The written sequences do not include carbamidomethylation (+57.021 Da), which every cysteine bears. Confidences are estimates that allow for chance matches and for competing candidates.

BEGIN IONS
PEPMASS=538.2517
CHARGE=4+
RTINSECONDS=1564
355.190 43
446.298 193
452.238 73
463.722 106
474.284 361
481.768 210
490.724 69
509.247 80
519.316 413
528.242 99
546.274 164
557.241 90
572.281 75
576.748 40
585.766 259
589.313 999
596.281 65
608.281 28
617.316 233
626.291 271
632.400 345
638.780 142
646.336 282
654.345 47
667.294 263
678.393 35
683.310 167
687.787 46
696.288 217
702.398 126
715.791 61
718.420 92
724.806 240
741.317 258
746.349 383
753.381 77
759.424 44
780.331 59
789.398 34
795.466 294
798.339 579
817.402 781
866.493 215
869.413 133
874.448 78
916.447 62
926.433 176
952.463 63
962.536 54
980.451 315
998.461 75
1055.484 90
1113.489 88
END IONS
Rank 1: unidentified
Measured neutral mass: 2148.978 Da

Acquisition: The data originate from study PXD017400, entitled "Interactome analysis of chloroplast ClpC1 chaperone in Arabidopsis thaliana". Sample origin: Arabidopsis thaliana. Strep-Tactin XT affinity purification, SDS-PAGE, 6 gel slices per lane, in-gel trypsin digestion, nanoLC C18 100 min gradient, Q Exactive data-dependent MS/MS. Protein digestion was performed with trypsin. Spectra from Q Exactive.